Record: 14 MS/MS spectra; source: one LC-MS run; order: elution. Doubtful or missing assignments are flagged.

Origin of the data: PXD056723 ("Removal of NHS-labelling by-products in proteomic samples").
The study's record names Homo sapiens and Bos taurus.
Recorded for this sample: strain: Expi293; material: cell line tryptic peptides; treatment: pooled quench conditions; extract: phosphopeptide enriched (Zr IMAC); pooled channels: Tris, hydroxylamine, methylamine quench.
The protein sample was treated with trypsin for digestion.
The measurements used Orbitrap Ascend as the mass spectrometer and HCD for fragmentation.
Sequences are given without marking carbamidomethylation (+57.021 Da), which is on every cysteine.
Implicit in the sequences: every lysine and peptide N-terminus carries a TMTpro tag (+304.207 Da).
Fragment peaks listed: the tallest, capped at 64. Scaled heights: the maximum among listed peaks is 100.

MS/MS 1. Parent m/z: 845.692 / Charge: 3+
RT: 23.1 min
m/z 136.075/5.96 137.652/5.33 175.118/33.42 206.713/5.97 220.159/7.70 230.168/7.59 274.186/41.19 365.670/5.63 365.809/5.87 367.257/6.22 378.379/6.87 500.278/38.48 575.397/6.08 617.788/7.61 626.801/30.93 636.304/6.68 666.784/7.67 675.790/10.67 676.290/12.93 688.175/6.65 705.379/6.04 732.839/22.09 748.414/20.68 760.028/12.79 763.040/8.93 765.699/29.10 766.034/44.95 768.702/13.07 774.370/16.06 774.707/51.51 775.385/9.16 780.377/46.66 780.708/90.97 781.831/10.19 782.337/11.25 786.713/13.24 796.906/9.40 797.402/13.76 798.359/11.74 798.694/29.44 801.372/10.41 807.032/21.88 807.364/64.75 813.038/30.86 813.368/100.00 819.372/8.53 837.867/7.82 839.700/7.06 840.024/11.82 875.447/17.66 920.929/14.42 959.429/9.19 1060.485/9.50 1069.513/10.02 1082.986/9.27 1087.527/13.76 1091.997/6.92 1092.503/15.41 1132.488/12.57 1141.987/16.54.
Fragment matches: 274.186 = y2, 500.278 = y4, 175.118 = y1, 626.801 = y11-H3PO4^2+, 813.038 = prec-H3PO4^3+, 732.839 = y13-H3PO4^2+, 875.447 = b6-H3PO4, 1087.527 = b8-H3PO4, 676.290 = y11^2+ M+1, 840.024 = prec-NH3^3+, 782.337 = y13^2+ M+1, 675.790 = y11^2+, 781.831 = y13^2+, 959.429 = y9-H3PO4, 775.385 = y7, 666.784 = y11-H2O^2+, 839.700 = prec-H2O^3+, 705.379 = b4
Candidates, best first:
1. GQSQTS[Phospho]PDHRS[Phospho]DTSSPEVR (confidence 0.60)
2. GQSQTS[Phospho]PDHRSDTSS[Phospho]PEVR (confidence 0.15)
3. GQSQT[Phospho]SPDHRS[Phospho]DTSSPEVR (confidence 0.05)
The fragments leave the site open.

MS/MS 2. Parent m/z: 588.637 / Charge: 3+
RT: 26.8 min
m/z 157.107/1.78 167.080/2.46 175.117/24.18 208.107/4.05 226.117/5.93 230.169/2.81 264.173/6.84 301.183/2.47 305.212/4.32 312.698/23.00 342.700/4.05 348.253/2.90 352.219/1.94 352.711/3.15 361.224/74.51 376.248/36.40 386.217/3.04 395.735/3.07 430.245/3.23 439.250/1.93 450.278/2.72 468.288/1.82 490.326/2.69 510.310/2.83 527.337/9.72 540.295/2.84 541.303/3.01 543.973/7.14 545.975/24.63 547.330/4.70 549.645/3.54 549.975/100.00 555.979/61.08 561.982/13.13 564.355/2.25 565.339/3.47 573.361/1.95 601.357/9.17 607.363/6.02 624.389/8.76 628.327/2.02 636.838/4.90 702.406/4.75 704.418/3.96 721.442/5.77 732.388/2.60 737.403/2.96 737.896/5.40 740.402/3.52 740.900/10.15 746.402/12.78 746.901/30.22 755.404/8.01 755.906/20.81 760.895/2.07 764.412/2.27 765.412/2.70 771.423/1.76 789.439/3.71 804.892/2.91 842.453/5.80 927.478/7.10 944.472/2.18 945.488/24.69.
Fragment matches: 361.224 = y6^2+, 555.979 = prec-H3PO4^3+, 376.248 = b1, 945.488 = b7-H3PO4, 175.117 = y1, 312.698 = y5^2+, 527.337 = y4, 601.357 = b3, 624.389 = y5, 264.173 = y4^2+, 607.363 = y5-NH3, 226.117 = int. PQ, 721.442 = y6, 702.406 = b4, 547.330 = int. PPPVR, 305.212 = intact tag, 704.418 = y6-NH3, 789.439 = b5, 352.711 = y6-NH3^2+, 395.735 = y7-H3PO4^2+, 348.253 = a1, 510.310 = y4-NH3, 450.278 = int. PPVR, 573.361 = a3, 439.250 = y8-H3PO4^2+, 157.107 = y1-H2O, 771.423 = b5-H2O
Candidates, best first:
1. APQTSSS[Phospho]PPPVRR (confidence 0.98)
Calculated monoisotopic mass: 1762.9052 Da; Matched intensity: 52%

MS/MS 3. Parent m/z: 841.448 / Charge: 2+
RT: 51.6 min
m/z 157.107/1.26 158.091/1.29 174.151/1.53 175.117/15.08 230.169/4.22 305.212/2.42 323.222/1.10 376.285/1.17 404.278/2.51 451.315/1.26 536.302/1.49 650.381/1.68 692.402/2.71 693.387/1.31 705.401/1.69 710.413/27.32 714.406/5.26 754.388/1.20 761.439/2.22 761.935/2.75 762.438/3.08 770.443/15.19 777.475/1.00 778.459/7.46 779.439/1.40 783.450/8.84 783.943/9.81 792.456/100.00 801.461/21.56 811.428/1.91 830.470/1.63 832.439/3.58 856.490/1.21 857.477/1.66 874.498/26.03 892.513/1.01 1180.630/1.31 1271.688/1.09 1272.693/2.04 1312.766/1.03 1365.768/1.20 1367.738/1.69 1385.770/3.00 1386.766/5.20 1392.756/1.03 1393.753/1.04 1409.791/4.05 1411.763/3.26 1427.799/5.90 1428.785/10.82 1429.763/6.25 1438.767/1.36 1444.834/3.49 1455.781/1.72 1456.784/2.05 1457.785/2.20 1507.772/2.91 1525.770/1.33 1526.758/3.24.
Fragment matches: 792.456 = prec-H3PO4^2+, 710.413 = y6, 874.498 = b6-H3PO4, 175.117 = y1, 1409.791 = b11-H3PO4, 832.439 = prec-H2O^2+, 1507.772 = b11, 692.402 = y6-H2O, 404.278 = b1, 305.212 = intact tag, 705.401 = b11-H3PO4^2+, 536.302 = int. PPLLD, 779.439 = y7-H3PO4, 693.387 = y6-NH3, 1180.630 = y11-H3PO4, 158.091 = y1-NH3, 157.107 = y1-H2O, 754.388 = b11^2+, 376.285 = a1, 1393.753 = b10 M+1, 1392.756 = b10
Candidates, best first:
1. VSGRTS[Phospho]PPLLDR (confidence 0.90)
Calculated monoisotopic mass: 1680.8885 Da; Matched intensity: 57%

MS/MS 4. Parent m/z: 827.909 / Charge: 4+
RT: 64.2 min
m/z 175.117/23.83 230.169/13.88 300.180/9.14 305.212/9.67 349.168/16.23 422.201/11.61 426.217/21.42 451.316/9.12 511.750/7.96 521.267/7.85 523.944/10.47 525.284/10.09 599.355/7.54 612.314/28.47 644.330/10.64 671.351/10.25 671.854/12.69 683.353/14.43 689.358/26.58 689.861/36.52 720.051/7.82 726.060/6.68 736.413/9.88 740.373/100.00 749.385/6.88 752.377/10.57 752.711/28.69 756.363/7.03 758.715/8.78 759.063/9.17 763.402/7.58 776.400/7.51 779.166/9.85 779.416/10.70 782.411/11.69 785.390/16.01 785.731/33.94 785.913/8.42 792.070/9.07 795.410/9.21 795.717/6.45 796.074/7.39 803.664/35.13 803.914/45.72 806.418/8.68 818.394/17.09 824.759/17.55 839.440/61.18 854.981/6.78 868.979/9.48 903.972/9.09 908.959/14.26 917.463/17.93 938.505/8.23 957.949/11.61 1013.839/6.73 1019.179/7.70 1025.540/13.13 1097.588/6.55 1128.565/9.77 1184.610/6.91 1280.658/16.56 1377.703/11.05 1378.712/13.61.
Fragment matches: 740.373 = y8, 839.440 = y9, 689.861 = y15^2+ M+1, 612.314 = y6, 689.358 = y15^2+, 175.117 = y1, 426.217 = y4, 917.463 = b10-H3PO4^2+, 1280.658 = y14, 349.168 = b3-H3PO4^2+, 683.353 = y7, 1378.712 = y15 M+1, 1025.540 = y11, 1377.703 = y15, 525.284 = y5, 305.212 = intact tag, 806.418 = y21^3+, 938.505 = y10, 511.750 = b6-H3PO4^2+
Candidates, best first:
1. S[Phospho]RS[Phospho]PLDKDTYPPSASVVGASVGGHR (confidence 0.99)
Calculated monoisotopic mass: 3307.6249 Da; Matched intensity: 45%

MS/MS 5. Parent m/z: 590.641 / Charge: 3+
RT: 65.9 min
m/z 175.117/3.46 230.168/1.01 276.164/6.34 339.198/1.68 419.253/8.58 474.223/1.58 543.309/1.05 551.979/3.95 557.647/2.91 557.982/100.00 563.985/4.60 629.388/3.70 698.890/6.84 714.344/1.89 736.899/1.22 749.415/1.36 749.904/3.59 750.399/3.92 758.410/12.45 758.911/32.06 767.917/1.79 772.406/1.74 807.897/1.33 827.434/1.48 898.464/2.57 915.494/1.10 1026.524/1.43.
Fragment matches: 557.982 = prec-H3PO4^3+, 419.253 = b2, 698.890 = b11-H3PO4^2+, 276.164 = y2, 629.388 = b4, 175.117 = y1, 474.223 = y4-H3PO4, 749.415 = b12-H3PO4^2+, 915.494 = y8-H3PO4
Candidates, best first:
1. GGPLQALTRES[Phospho]TR (confidence 0.85)
2. GGPLQALT[Phospho]RESTR (confidence 0.10)
The fragments leave the site open.
Calculated monoisotopic mass: 1768.9158 Da; Matched intensity: 62%

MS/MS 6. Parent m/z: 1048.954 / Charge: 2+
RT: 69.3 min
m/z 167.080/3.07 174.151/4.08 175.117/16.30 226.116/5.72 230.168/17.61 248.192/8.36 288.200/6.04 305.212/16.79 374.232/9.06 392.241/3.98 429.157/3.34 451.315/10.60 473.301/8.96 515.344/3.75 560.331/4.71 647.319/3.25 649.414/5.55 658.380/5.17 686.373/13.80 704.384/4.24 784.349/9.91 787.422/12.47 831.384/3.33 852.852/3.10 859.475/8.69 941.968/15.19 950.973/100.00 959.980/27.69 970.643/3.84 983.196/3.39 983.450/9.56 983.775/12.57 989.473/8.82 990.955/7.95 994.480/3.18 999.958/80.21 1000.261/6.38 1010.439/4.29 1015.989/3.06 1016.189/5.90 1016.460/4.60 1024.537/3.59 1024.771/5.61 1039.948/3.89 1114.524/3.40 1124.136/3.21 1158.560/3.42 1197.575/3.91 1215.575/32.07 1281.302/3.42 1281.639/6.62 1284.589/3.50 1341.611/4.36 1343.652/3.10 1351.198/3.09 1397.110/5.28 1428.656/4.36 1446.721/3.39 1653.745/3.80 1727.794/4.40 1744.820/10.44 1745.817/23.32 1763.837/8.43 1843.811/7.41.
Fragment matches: 999.958 = prec-H3PO4^2+, 1215.575 = y10, 305.212 = intact tag, 175.117 = y1, 787.422 = y6, 784.349 = b5-H3PO4, 473.301 = b2-H3PO4, 989.473 = y8, 288.200 = y2, 658.380 = y5, 560.331 = b3-H3PO4, 1341.611 = y12-H3PO4, 1428.656 = y13-H3PO4, 1010.439 = b7-H3PO4, 1039.948 = prec-H2O^2+, 1284.589 = y11-H3PO4, 429.157 = int. PESD
Candidates, best first:
1. S[Phospho]VSGS[Phospho]PESDELQELR (confidence 0.80)
2. SVS[Phospho]GS[Phospho]PESDELQELR (confidence 0.15)
The fragments leave the site open.

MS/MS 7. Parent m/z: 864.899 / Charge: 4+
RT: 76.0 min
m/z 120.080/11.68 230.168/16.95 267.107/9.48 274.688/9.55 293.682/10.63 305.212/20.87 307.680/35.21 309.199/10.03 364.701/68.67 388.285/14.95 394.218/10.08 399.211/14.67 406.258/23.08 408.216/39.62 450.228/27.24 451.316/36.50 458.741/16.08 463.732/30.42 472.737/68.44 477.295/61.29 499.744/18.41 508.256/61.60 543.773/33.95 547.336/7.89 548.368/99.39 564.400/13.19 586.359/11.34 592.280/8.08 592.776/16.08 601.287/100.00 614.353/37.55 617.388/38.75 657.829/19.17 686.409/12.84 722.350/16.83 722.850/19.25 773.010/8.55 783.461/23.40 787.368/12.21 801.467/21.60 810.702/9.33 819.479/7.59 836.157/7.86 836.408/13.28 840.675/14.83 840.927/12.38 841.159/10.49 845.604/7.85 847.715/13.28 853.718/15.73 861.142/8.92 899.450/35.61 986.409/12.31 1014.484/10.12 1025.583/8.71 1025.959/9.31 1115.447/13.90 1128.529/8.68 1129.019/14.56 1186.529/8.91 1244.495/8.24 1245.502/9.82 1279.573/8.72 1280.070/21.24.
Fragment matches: 601.287 = b9^2+, 548.368 = y2, 364.701 = b4^2+, 472.737 = b6^2+, 508.256 = b7^2+, 477.295 = b2, 408.216 = b5^2+, 617.388 = y3-H3PO4, 614.353 = b3, 451.316 = y1, 899.450 = y5, 307.680 = b3^2+, 543.773 = b8^2+, 463.732 = b6-H2O^2+, 450.228 = y5^2+, 406.258 = b1, 801.467 = y5-H3PO4, 1280.070 = b20^2+ M+1, 305.212 = intact tag, 722.850 = b11^2+ M+1, 657.829 = b10^2+, 499.744 = b7-NH3^2+, 722.350 = b11^2+, 592.776 = b9-NH3^2+, 399.211 = b5-H2O^2+, 120.080 = F immonium, 586.359 = a3, 309.199 = y3-H3PO4^2+, 274.688 = y2^2+, 267.107 = int. EH, 1279.573 = b20^2+, 592.280 = b9-H2O^2+
Candidates, best first:
1. TAHNSEAADLEESFNEHELEPSS[Phospho]PK (confidence 0.99)
Calculated monoisotopic mass: 3455.6015 Da; Matched intensity: 74%

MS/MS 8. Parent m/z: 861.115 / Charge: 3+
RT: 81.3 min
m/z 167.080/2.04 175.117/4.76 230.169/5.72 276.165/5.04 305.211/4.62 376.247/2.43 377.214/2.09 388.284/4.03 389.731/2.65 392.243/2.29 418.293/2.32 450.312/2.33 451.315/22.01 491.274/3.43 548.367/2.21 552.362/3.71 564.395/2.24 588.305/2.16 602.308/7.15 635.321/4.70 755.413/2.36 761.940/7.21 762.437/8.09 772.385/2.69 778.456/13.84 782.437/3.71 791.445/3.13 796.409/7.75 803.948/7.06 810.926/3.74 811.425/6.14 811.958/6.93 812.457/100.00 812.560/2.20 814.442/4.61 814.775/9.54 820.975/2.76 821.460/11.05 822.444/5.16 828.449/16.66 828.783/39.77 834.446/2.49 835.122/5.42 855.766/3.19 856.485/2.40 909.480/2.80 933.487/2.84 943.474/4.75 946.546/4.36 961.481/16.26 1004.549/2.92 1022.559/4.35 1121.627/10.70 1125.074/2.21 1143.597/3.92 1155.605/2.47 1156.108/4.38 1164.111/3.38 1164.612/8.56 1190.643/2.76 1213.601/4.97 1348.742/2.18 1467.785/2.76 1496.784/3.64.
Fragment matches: 828.783 = prec-H3PO4^3+ M+1, 451.315 = y1, 828.449 = prec-H3PO4^3+, 961.481 = b7, 778.456 = y4, 762.437 = y12-H3PO4^2+ M+1, 761.940 = y12-H3PO4^2+, 811.425 = y12^2+ M+1, 943.474 = b7-H2O, 635.321 = b4, 305.211 = intact tag, 946.546 = y6, 810.926 = y12^2+, 552.362 = y2, 491.274 = b2, 933.487 = a7, 389.731 = y4^2+, 376.247 = b1
Candidates, best first:
1. ADSGPTQPPLSLS[Phospho]PAPETK (confidence 0.85)
2. ADSGPTQPPLS[Phospho]LSPAPETK (confidence 0.10)
The fragments leave the site open.
Calculated monoisotopic mass: 2580.3333 Da; Matched intensity: 37%

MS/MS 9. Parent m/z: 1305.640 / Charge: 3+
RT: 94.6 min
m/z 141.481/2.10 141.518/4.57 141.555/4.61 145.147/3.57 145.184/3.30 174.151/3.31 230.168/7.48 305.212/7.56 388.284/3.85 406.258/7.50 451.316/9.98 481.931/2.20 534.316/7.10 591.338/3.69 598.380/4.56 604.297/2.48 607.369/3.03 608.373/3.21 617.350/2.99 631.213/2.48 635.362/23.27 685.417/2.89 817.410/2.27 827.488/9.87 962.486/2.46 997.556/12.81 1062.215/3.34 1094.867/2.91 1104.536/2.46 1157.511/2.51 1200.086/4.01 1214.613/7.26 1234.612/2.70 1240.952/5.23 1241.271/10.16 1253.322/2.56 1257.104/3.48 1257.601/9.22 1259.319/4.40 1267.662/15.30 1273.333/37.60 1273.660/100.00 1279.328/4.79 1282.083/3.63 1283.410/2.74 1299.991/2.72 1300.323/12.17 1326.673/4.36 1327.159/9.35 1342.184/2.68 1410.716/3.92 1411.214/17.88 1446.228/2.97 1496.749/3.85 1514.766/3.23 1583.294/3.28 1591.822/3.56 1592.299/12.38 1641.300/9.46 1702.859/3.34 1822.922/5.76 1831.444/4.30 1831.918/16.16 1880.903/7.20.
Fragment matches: 635.362 = b3, 997.556 = b7-H3PO4, 1592.299 = y26^2+, 1300.323 = prec-NH3^3+ M+1, 451.316 = y1, 827.488 = y5, 305.212 = intact tag, 406.258 = b1, 534.316 = b2, 598.380 = y2, 1326.673 = y21^2+, 1410.716 = y23^2+, 1591.822 = y27-H3PO4^2+, 1583.294 = y26-H2O^2+, 607.369 = a3, 617.350 = b3-H2O, 685.417 = y3, 1299.991 = prec-NH3^3+, 1234.612 = y8
Candidates, best first:
1. TQTPPVS[Phospho]PAPQPTEERLPSSPVYEDAASFK (confidence 0.90)
Calculated monoisotopic mass: 3913.9636 Da; Matched intensity: 28%

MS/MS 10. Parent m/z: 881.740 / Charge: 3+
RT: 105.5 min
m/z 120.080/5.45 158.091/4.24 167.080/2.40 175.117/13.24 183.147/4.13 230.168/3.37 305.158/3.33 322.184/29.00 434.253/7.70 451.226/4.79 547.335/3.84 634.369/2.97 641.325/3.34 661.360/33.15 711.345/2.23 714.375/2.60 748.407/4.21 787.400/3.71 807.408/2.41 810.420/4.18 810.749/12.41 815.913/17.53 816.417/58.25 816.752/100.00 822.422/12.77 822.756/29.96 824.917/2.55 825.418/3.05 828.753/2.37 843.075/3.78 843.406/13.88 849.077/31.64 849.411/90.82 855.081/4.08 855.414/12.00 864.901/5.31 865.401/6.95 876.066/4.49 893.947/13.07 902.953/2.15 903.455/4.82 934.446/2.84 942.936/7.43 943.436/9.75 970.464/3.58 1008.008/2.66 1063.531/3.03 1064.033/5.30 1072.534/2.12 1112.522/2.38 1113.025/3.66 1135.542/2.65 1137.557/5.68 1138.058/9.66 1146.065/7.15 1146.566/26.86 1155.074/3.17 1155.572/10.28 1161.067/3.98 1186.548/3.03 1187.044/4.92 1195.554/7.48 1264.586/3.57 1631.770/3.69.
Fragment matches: 849.411 = prec-H3PO4^3+ M+1, 661.360 = y5, 849.077 = prec-H3PO4^3+, 322.184 = y2, 815.913 = y14-H3PO4^2+, 175.117 = y1, 943.436 = b14-H3PO4^2+ M+1, 434.253 = b1, 942.936 = b14-H3PO4^2+, 865.401 = y14^2+ M+1, 120.080 = F immonium, 864.901 = y14^2+, 451.226 = y3, 876.066 = prec-NH3^3+, 158.091 = y1-NH3, 748.407 = b4, 547.335 = b2, 787.400 = y7-H3PO4, 1113.025 = b17-H3PO4^2+ M+1, 1264.586 = y11-H3PO4, 641.325 = b8^2+, 305.158 = y2-NH3, 634.369 = b3, 1135.542 = y10-H3PO4, 1112.522 = b17-H3PO4^2+
Candidates, best first:
1. ELSNS[Phospho]PLRENSFGS[Phospho]PLEFR (confidence 0.90)
2. ELSNS[Phospho]PLRENS[Phospho]FGSPLEFR (confidence 0.05)
The fragments leave the site open.
Calculated monoisotopic mass: 2642.2104 Da; Matched intensity: 43%

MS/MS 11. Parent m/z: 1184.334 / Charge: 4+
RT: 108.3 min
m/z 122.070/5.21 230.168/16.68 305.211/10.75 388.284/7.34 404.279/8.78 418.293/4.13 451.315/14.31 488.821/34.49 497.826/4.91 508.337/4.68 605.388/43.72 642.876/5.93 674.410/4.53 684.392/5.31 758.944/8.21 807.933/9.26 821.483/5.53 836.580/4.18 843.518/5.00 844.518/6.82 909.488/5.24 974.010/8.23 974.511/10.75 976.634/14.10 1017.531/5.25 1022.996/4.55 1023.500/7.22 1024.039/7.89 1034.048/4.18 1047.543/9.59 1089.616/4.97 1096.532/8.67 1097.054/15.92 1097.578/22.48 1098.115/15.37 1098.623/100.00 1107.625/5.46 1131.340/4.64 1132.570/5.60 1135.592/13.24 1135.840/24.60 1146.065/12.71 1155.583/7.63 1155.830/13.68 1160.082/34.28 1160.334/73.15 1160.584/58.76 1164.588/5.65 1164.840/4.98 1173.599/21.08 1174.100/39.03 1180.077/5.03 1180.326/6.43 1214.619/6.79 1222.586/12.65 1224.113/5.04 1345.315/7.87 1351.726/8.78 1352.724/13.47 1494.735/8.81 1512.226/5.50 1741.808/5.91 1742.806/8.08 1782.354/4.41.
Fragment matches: 605.388 = y3, 1174.100 = y16-H3PO4^2+ M+1, 488.821 = b4-H3PO4^2+, 1173.599 = y16-H3PO4^2+, 451.315 = y1, 976.634 = b4-H3PO4, 1146.065 = b15^2+, 1222.586 = y16^2+, 305.211 = intact tag, 974.511 = b13-H3PO4^2+ M+1, 1047.543 = b14-H3PO4^2+, 807.933 = b9^2+, 404.279 = b1, 1096.532 = b14^2+, 974.010 = b13-H3PO4^2+, 758.944 = b9-H3PO4^2+, 1024.039 = y13-H3PO4^2+, 1023.500 = b13^2+ M+1, 1214.619 = y8-H3PO4, 1180.326 = prec-NH3^4+ M+1, 642.876 = b6^2+, 821.483 = y5-H3PO4, 684.392 = b7-H2O^2+, 909.488 = b12-H3PO4^2+, 1180.077 = prec-NH3^4+, 508.337 = y2, 1022.996 = b13^2+, 674.410 = y4-H3PO4, 836.580 = b2
Candidates, best first:
1. VKAS[Phospho]PITNDGEDEFVPSDGLDKDEYTFS[Phospho]PGK (confidence 0.98)
Calculated monoisotopic mass: 4733.3185 Da; Matched intensity: 39%

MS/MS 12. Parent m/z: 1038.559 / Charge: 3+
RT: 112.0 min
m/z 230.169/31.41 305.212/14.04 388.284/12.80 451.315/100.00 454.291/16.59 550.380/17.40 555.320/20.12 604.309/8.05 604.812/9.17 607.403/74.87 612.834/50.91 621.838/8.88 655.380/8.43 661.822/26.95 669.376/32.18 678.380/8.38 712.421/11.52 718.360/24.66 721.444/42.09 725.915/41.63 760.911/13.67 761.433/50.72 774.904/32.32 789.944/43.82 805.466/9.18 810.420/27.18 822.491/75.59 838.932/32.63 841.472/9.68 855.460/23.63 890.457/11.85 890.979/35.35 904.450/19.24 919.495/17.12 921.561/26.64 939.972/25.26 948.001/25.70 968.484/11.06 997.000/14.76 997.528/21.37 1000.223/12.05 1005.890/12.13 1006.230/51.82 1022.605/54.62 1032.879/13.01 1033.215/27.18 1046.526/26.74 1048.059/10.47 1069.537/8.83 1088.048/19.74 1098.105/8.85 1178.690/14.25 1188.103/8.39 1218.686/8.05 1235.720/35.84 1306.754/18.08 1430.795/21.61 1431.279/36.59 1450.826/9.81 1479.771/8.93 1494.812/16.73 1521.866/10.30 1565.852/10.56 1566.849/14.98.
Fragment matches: 451.315 = y1, 822.491 = y5, 607.403 = y3, 1022.605 = y7, 612.834 = b6-H3PO4^2+, 761.433 = b9-H3PO4^2+, 789.944 = b10-H3PO4^2+, 721.444 = y4, 725.915 = b8-H3PO4^2+, 1235.720 = y10, 890.979 = b12-H3PO4^2+, 838.932 = b10^2+, 774.904 = b8^2+, 669.376 = b7-H3PO4^2+, 810.420 = b9^2+, 1033.215 = prec-NH3^3+ M+1, 661.822 = b6^2+, 1046.526 = b15^2+, 921.561 = y6, 948.001 = b14-H3PO4^2+, 939.972 = b12^2+, 718.360 = b7^2+, 855.460 = b11-H3PO4^2+, 997.528 = b15-H3PO4^2+, 555.320 = b5-H3PO4^2+, 1088.048 = b16-H2O^2+, 904.450 = b11^2+, 1306.754 = y11, 550.380 = y2, 919.495 = b13-H3PO4^2+, 1494.812 = y13, 454.291 = b3-H3PO4^2+, 1566.849 = y14 M+1, 997.000 = b14^2+, 1178.690 = y9, 305.212 = intact tag, 1032.879 = prec-NH3^3+, 1005.890 = prec-H3PO4^3+, 968.484 = b13^2+, 1565.852 = y14, 1048.059 = b16-H3PO4^2+, 1521.866 = b9-H3PO4, 1450.826 = b8-H3PO4, 805.466 = y5-NH3, 604.812 = b5^2+ M+1, 1188.103 = b18-H2O^2+, 1218.686 = y10-NH3, 604.309 = b5^2+
Candidates, best first:
1. T[Phospho]KSSDDLLAGMAGGVTVTNGVK (confidence 0.70)
2. TKS[Phospho]SDDLLAGMAGGVTVTNGVK (confidence 0.25)
The fragments leave the site open.

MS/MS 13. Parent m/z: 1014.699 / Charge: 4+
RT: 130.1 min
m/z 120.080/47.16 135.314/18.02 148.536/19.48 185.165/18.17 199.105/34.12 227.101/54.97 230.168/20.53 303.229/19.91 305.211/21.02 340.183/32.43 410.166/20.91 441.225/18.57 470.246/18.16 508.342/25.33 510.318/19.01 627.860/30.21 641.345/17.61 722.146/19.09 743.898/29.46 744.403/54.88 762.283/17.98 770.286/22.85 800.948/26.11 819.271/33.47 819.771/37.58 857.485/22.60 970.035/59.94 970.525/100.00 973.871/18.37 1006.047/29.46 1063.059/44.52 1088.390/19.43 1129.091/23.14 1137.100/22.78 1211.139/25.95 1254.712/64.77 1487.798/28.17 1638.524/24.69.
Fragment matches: 1254.712 = y8, 970.035 = y14^2+, 120.080 = F immonium, 1063.059 = y16^2+, 340.183 = int. PEI, 627.860 = y8^2+, 743.898 = y10^2+, 305.211 = intact tag, 410.166 = int. FFD
Candidates, best first:
1. GDM[Oxidation]S[Phospho]DEDDENEFFDAPEIITMPENLGHKR (confidence 0.60)

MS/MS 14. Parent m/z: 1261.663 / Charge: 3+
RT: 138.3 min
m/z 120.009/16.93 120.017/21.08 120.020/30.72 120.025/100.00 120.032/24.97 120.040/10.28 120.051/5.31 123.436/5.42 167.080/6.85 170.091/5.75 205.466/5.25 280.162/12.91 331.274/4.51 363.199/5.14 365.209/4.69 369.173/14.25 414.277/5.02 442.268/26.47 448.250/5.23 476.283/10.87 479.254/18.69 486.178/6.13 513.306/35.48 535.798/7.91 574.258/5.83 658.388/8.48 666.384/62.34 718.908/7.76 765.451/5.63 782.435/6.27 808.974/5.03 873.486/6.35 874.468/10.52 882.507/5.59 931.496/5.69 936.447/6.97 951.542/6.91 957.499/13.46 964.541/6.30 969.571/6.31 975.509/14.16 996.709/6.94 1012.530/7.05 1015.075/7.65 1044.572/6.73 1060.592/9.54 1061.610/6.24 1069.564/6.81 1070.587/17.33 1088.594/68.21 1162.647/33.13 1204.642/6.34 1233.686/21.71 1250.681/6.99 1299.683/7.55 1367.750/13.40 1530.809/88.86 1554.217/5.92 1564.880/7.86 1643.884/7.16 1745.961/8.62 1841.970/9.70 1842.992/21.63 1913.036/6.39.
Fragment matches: 1530.809 = y15, 1088.594 = b7, 666.384 = y6, 513.306 = b2, 1162.647 = y11, 442.268 = b1, 1233.686 = y12, 479.254 = b6-H2O^2+, 1070.587 = b7-H2O, 369.173 = int. PAEA, 975.509 = b6, 957.499 = b6-H2O, 1367.750 = b10-H3PO4, 874.468 = b5, 1841.970 = y18, 1060.592 = a7, 535.798 = b7-H2O^2+, 1643.884 = y16, 964.541 = y9, 782.435 = b12-H3PO4^2+, 574.258 = int. PLS[Phospho]PV, 765.451 = y7, 414.277 = a1
Candidates, best first:
1. HAPTYTIPLS[Phospho]PVLS[Phospho]PTLPAEAPTAQVPPSLPR (confidence 0.75)
2. HAPTYTIPLS[Phospho]PVLSPT[Phospho]LPAEAPTAQVPPSLPR (confidence 0.10)
The fragments leave the site open.